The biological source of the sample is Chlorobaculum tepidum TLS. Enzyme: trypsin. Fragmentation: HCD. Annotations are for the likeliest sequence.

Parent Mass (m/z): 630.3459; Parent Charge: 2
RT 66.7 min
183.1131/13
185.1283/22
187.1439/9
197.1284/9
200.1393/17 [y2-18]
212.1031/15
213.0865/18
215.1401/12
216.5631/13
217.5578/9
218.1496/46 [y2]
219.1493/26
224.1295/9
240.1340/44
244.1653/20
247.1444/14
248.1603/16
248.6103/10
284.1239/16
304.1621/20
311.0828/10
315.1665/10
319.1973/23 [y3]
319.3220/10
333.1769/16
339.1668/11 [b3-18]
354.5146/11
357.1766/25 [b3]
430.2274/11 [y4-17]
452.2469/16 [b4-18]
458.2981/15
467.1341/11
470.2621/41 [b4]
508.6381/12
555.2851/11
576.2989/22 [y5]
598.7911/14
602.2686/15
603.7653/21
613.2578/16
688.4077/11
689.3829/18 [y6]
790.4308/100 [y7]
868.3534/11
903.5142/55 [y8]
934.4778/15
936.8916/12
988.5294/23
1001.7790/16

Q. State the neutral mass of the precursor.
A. First m/z − 1.00728, then × 2: 1258.677 Da.

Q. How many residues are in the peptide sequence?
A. Length: 11 residues.

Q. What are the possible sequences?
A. [Acetyl]-GEKITIEQTAK, probability 98%

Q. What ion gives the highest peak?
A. The ion observed at m/z 790.4308 is y7. It represents the last 7 residues (TIEQTAK), charge 1+.

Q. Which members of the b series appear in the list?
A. b3 and b4.